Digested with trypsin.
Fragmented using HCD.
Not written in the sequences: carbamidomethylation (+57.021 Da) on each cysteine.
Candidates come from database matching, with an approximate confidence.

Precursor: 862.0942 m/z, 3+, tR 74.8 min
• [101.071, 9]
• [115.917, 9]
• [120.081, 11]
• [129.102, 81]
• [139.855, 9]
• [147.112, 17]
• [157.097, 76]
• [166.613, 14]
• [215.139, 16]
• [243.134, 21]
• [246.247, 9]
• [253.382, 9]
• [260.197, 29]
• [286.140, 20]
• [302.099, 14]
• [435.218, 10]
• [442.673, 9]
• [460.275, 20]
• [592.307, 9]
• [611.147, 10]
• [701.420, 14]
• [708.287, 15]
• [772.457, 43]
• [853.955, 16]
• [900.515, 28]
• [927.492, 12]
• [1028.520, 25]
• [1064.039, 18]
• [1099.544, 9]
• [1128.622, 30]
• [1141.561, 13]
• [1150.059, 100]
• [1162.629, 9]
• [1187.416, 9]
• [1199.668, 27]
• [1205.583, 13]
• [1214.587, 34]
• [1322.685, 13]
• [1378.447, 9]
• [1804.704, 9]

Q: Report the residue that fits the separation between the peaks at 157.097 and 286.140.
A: The difference is 129.043, which corresponds to glutamate (E), residue mass 129.043.

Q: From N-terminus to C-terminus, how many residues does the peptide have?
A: Number of residues: 23.

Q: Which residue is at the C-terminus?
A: Lysine, i.e. K.

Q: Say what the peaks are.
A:
- 147.11: y1
- 260.20: y2
- 460.28: y4
- 701.42: y6
- 772.46: y7
- 900.52: y8
- 1128.62: y10
- 1199.67: y11
- 853.96: y15 2+
- 927.49: y16 2+
- 1028.52: y18 2+
- 1064.04: y19 2+
- 1150.06: y21 2+
- 1214.59: y22 2+
- 157.10: b1
- 286.14: b2
- 1141.56: y21-NH3 2+
- 1205.58: y22-H2O 2+
- 129.10: a1
- 215.14: int(EL-CO)
- 243.13: int(EL)
- 302.10: int(EGD)
- 101.07: immonium Q
- 120.08: immonium F

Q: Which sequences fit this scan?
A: [Carbamyl]-LEGDASDFHEQIADLQAQIAELK - confident

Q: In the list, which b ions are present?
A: b1 and b2.